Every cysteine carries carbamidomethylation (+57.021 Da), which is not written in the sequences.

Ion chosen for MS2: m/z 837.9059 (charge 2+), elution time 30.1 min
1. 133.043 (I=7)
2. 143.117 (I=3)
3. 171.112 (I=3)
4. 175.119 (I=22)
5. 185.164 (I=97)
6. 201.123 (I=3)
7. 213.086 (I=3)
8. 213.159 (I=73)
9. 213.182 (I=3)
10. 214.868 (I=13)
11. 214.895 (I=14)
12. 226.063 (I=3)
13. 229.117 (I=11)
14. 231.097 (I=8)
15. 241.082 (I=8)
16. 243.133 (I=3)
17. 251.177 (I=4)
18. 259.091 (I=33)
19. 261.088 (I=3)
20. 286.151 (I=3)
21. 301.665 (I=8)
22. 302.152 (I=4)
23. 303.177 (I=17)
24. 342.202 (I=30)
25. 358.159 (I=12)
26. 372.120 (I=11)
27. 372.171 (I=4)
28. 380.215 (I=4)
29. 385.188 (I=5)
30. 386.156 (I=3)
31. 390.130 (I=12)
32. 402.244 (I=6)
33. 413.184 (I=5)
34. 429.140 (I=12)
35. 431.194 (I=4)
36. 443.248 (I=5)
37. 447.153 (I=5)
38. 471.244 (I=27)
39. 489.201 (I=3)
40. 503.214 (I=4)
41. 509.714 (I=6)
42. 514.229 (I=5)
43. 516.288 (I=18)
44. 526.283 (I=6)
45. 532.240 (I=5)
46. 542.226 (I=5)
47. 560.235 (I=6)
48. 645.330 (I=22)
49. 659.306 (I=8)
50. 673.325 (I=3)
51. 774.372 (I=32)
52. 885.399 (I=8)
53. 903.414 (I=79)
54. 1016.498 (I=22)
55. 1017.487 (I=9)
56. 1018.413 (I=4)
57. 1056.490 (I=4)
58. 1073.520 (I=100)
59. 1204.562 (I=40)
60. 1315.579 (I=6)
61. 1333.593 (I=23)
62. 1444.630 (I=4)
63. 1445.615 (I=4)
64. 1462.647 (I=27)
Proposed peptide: LVEEMGIEEENVQR, probability 0.99
Modifications: none | Calculated mass: 1673.7931 Da | Precursor mass error: +2.5 ppm | Cleavages seen: 12 of 13 | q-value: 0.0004 | Protein match: Probasin (Pbsn, O08976) | Location: 148-161 | Neutral mass: 1673.797 Da
Ion assignments:
- 1073.520: y9
- 185.164: a2
- 903.414: y7
- 213.159: b2
- 1204.562: y10
- 259.091: int EE
- 774.372: y6
- 342.202: b3
- 471.244: b4
- 1462.647: y12
- 1333.593: y11
- 1016.498: y8
- 645.330: y5
- 175.119: y1
- 516.288: y4
- 303.177: y2
- 390.130: int EEM
- 358.159: int VEE
- 229.117: int VE
- 372.120: int EEM-H2O
- 885.399: y7-H2O
- 659.306: b6
- 241.082: int EE-H2O
- 231.097: int EE-CO
- 402.244: y3
- 443.248: a4
- 447.153: int EEMG
- 302.152: int MGI
- 431.194: int EMGI
- 1444.630: y12-H2O
- 1445.615: y12-NH3
- 1056.490: y9-NH3
- 489.201: int VEEM
- 286.151: y2-NH3
- 243.133: int IE
- 261.088: int EM
- 201.123: int VE-CO
- 171.112: int GI
- 143.117: int GI-CO

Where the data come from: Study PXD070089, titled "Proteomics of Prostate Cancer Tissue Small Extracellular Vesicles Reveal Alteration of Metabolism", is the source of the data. Material from Mus musculus was analysed. The study compares the proteome of small extracellular vesicles isolated from orthotopic prostate tumours in nude mice with those from normal prostate tissue, to find metabolic changes linked to prostate cancer. Tumours came from implanted luciferase-labelled prostate cancer cells, and tissues were harvested after four weeks. Protease used: trypsin. The measurements used Q Exactive HF as the mass spectrometer and HCD for fragmentation.